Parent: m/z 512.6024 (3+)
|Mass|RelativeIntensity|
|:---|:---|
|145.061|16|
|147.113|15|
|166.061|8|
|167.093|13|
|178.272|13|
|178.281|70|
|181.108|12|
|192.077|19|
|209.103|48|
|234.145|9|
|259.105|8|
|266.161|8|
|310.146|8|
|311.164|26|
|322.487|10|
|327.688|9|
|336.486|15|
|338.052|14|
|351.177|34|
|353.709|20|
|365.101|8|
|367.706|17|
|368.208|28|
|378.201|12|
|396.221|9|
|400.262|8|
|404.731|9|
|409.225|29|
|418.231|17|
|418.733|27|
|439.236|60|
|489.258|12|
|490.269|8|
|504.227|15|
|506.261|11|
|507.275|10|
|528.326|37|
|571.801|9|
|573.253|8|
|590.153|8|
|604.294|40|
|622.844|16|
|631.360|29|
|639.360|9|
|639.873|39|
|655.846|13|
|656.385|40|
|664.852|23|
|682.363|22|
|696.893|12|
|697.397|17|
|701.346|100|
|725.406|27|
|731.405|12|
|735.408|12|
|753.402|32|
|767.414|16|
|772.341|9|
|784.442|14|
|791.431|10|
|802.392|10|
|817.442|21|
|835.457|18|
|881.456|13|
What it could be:
1) AHQRQLTPPEGSSK 0.99
Chemical formula: C64H106N22O22; Calculated monoisotopic mass: 1534.7852 Da; Error: +0.1 ppm; Intensity explained: 32%; Cleavages seen: 8 of 13; Precursor neutral mass: 1534.785 Da
Identified fragments: 147.11: y1, 234.15: y2, 378.20: y4, 604.29: y6, 701.35: y7, 351.18: y7^2, 802.39: y8, 209.10: b2, 311.16: b5^2, 367.71: b6^2, 835.46: b7, 418.23: b7^2, 817.44: b7-H2O, 409.23: b7-H2O^2, 181.11: a2

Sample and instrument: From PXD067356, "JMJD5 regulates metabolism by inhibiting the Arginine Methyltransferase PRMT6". Species in the dataset: Homo sapiens and Mus musculus. Recorded for this sample: genotype: JMJD5 catalytically dead mutant. Digestion of the proteins employed trypsin. Acquisition details: instrument Orbitrap Fusion Lumos, fragmentation HCD.